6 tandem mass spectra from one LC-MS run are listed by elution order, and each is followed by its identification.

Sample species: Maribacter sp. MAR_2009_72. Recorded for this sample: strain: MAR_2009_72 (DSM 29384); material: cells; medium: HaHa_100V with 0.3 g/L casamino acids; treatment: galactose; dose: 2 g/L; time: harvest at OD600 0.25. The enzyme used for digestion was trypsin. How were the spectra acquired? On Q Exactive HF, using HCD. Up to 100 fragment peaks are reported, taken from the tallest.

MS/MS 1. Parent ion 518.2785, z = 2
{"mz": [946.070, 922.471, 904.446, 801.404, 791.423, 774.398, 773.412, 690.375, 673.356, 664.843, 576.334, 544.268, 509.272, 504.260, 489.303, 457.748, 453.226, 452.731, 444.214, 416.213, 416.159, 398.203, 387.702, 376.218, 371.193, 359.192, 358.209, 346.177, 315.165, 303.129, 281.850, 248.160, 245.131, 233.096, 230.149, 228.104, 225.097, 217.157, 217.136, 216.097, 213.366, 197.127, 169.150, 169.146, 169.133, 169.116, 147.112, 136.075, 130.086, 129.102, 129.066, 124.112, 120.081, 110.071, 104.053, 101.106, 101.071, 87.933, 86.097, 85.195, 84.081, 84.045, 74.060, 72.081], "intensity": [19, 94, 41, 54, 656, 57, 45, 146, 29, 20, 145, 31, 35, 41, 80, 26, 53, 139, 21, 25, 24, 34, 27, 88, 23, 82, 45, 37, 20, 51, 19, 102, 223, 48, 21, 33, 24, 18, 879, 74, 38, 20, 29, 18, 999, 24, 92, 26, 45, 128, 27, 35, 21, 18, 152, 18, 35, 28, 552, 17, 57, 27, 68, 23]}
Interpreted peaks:
147.112 → y1+ +K
248.160 → y2+ +T
376.218 → y3+ +Q
489.303 → y4+ +L
576.334 → y5+ +S
690.375 → y6+ +N
791.423 → y7+ +T
922.471 → y8+ +M
245.131 → b2+ +LM
346.177 → b3+ +T
129.102 → y1-H2O+
130.086 → y1-NH3+
230.149 → y2-H2O+
358.209 → y3-H2O+
359.192 → y3-NH3+
673.356 → y6-NH3+
773.412 → y7-H2O+
774.398 → y7-NH3+
387.702 → y7-NH3++
904.446 → y8-H2O+
452.731 → y8-H2O++
453.226 → y8-NH3++
217.136 → a2+
509.272 → prec-H2O++
216.097 → int. TN
233.096 → int. MT
303.129 → int. TNS
315.165 → int. NSL
416.213 → int. TNSL
74.060 → imm T
84.045 → imm Q-NH3
84.081 → imm K-NH3
86.097 → imm L/I
101.071 → imm Q
101.106 → imm K
104.053 → imm M
Match: LMTNSLQTK
Estimated probability: 99%
Stretches of unproven order: none

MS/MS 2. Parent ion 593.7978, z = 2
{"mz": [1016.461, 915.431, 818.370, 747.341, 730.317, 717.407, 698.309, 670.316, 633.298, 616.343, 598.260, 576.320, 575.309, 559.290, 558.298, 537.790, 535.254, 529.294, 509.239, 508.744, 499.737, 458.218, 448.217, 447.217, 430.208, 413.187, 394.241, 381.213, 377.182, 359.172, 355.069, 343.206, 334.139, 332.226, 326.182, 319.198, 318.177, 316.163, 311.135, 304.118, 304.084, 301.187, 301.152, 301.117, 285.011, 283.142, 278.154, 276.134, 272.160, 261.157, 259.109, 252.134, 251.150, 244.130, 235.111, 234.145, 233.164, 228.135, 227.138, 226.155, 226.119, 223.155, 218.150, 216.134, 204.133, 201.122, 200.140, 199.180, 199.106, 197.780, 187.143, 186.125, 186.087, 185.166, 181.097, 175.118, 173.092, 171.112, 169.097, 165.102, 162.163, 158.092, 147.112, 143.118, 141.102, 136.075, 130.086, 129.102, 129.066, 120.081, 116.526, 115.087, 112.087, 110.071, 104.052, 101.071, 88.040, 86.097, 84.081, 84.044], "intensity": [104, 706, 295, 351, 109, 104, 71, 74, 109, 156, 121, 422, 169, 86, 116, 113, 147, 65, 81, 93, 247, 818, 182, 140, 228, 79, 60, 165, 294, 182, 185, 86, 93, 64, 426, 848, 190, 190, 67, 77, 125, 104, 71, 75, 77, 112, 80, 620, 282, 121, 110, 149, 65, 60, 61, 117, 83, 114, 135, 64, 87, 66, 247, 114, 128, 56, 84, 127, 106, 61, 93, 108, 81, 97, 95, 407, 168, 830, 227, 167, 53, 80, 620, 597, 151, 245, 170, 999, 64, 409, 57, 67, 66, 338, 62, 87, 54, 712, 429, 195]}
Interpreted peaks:
147.112 → y1+ +K
204.133 → y2+ +G
318.177 → y3+ +N
447.217 → y4+ +E
633.298 → y5+ +W
747.341 → y6+ +N
818.370 → y7+ +A
915.431 → y8+ +P
458.218 → y8++
508.744 → y9++ +T
171.112 → b2+ +VA
272.160 → b3+ +T
129.102 → y1-H2O+
130.086 → y1-NH3+
186.125 → y2-H2O+
301.152 → y3-NH3+
730.317 → y6-NH3+
499.737 → y9-H2O++
535.254 → y10-H2O++
143.118 → a2+
283.142 → int. PAN
598.260 → int. PANWE
84.044 → imm E-H2O
84.081 → imm K-NH3
Match: VATPANWENGK
Estimated probability: 99%
Stretches of unproven order: V1-A2

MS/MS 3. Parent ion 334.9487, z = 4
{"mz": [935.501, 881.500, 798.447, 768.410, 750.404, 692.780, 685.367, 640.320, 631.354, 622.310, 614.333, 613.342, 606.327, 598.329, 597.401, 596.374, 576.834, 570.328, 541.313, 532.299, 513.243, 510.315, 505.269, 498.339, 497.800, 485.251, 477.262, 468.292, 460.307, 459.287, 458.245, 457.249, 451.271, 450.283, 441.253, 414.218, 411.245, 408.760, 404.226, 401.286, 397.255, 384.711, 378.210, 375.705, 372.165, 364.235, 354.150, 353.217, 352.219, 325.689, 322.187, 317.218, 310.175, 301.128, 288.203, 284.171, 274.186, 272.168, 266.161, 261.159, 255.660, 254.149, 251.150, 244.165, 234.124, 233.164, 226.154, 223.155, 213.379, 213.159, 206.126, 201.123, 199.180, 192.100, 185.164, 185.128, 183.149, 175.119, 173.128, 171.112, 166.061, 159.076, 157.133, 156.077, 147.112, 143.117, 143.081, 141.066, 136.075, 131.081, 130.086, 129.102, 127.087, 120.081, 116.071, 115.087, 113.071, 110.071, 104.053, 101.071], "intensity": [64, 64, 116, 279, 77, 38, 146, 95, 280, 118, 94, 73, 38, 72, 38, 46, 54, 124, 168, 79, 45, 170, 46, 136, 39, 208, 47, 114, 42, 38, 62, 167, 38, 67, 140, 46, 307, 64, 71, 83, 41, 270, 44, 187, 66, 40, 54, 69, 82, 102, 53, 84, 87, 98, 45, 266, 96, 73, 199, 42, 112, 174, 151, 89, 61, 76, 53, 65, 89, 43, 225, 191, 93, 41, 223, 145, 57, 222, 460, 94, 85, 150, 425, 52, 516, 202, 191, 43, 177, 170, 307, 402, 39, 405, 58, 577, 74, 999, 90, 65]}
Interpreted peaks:
147.112 → y1+ +K
284.171 → y2+ +H
397.255 → y3+ +I
468.292 → y4+ +A
631.354 → y5+ +Y
768.410 → y6+ +H
384.711 → y6++
881.500 → y7+ +I
441.253 → y7++
541.313 → y9++ +SL
576.834 → y10++ +A
185.128 → b2+ +LA
129.102 → y1-H2O+
130.086 → y1-NH3+
266.161 → y2-H2O+
450.283 → y4-H2O+
614.333 → y5-NH3+
532.299 → y9-H2O++
157.133 → a2+
322.187 → int. AIH
364.235 → int. LIH
372.165 → int. HYA
485.251 → int. IHYA
110.071 → imm H
136.075 → imm Y
Match: LAASLIHYAIHK
Estimated probability: 99%
Stretches of unproven order: L1-A2, S4-L5

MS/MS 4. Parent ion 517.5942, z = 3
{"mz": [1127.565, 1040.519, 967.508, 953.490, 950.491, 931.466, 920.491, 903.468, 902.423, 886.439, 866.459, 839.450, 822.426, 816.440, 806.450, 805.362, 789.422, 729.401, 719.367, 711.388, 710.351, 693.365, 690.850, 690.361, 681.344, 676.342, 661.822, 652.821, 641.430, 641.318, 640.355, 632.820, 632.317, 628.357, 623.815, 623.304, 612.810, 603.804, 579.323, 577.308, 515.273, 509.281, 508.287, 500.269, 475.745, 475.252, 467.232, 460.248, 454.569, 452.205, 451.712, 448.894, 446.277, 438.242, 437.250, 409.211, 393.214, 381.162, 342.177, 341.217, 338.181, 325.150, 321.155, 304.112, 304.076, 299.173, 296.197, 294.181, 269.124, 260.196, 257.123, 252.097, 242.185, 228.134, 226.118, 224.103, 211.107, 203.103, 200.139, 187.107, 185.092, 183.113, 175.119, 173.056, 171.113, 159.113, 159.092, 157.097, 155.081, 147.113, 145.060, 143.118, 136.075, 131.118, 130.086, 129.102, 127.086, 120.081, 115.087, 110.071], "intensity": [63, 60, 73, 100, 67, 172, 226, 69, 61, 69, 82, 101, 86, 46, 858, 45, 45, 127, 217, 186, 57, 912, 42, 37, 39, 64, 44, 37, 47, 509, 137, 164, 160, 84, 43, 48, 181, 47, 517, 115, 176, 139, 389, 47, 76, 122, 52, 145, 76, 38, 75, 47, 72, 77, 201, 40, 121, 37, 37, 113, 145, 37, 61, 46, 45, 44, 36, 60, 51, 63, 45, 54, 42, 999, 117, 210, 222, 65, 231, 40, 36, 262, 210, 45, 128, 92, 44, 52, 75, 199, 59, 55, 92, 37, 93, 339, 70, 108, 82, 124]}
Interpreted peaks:
147.113 → y1+ +K
260.196 → y2+ +L
446.277 → y3+ +W
640.355 → y5+ +GH
711.388 → y6+ +A
839.450 → y7+ +Q
967.508 → y8+ +Q
577.308 → y10++ +SV
460.248 → y12+++ +PQ
173.056 → b2+ +DG
129.102 → y1-H2O+
130.086 → y1-NH3+
242.185 → y2-H2O+
822.426 → y7-NH3+
950.491 → y8-NH3+
475.745 → y8-NH3++
632.820 → y11-NH3++
681.344 → y12-NH3++
252.097 → b3-H2O+
145.060 → a2+
110.071 → imm H
159.092 → imm W
Match: DGPQSVQQAGHWLK
Estimated probability: 90%
Stretches of unproven order: D1-G2, P3-Q4, S5-V6, G10-H11
Probable co-eluting peptide: IGVGPSSSHTLGPWR, charge 3, m/z 517.61; its peaks: b2+ 171.113, y1+ 175.119, y4+ 515.273, y5+ 628.357, y6+ 729.401, y7+ 866.459, y8+ 953.490, y9+ 1040.519

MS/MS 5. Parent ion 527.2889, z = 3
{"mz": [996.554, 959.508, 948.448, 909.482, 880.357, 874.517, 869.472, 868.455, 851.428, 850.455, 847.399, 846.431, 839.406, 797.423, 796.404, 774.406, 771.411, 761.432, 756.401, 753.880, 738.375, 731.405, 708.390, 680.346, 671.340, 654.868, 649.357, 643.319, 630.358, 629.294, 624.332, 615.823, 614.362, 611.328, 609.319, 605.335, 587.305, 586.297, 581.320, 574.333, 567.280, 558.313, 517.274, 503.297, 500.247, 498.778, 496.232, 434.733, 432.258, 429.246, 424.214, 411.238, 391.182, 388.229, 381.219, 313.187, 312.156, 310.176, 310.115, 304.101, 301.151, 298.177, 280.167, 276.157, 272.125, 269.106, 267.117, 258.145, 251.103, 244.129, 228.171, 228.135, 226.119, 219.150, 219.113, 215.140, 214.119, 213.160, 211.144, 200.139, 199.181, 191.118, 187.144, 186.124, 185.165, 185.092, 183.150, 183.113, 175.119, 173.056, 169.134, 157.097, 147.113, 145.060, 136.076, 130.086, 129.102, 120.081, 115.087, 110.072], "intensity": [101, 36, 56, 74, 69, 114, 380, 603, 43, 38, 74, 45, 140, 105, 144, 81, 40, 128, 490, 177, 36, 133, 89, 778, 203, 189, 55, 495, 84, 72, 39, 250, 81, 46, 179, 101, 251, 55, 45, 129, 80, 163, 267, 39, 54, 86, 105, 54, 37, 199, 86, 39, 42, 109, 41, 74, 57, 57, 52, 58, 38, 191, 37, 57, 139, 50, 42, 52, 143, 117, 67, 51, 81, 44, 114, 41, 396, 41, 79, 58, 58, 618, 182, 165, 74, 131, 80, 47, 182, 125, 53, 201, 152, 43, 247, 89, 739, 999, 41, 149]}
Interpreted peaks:
147.113 → y1+ +K
310.176 → y2+ +Y
424.214 → y3+ +N
624.332 → y5+ +TV
771.411 → y6+ +F
868.455 → y7+ +P
434.733 → y7++
996.554 → y8+ +K
498.778 → y8++
605.335 → y10++ +NV
654.868 → y11++ +V
173.056 → b2+ +DG
272.125 → b3+ +V
129.102 → y1-H2O+
130.086 → y1-NH3+
851.428 → y7-NH3+
567.280 → b6-NH3+
145.060 → a2+
244.129 → a3+
313.187 → int. VVN
120.081 → imm F
136.076 → imm Y
Match: DGVVNVKPFTVNYK
Estimated probability: 99%
Stretches of unproven order: D1-G2, N5-V6, T10-V11
Probable co-eluting peptide: SPIIGTFYR, charge 2, m/z 527.29; its peaks: y1+ 175.119, b2+ 185.092, b3+ 298.177, y4+ 586.297, y5+ 643.319, y6+ 756.401

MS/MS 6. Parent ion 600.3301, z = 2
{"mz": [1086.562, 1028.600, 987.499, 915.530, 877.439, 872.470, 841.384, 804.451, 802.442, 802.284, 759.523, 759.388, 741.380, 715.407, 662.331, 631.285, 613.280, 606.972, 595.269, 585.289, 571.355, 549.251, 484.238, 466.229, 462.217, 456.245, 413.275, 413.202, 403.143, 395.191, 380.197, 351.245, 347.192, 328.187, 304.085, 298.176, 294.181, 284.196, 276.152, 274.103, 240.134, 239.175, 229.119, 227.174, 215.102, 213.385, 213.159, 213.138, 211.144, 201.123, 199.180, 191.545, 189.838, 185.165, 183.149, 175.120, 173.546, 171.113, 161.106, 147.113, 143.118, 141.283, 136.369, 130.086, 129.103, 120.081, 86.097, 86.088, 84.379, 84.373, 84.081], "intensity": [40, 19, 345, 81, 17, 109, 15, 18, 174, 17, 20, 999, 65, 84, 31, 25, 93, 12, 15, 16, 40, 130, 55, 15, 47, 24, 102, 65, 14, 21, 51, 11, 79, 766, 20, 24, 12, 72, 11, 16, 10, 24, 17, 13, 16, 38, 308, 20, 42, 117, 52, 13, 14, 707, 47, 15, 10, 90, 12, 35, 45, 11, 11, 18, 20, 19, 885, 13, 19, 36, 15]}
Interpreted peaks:
147.113 → y1+ +K
276.152 → y2+ +E
347.192 → y3+ +A
462.217 → y4+ +D
549.251 → y5+ +S
662.331 → y6+ +L
759.388 → y7+ +P
380.197 → y7++
872.470 → y8+ +I
987.499 → y9+ +D
1086.562 → y10+ +V
213.159 → b2+ +IV
328.187 → b3+ +D
129.103 → y1-H2O+
130.086 → y1-NH3+
741.380 → y7-H2O+
185.165 → a2+
183.149 → int. IP-CO
201.123 → int. LS
211.144 → int. IP
215.102 → int. VD
229.119 → int. DI
274.103 → int. SDA
298.176 → int. PLS
403.143 → int. SDAE
413.202 → int. PLSD
484.238 → int. PLSDA
613.280 → int. PLSDAE
84.081 → imm K-NH3
86.097 → imm L/I
Match: IVDIPLSDAEK
Estimated probability: 99%
Source protein: Malate dehydrogenase (mdh, A0A223V1H0)
Stretches of unproven order: none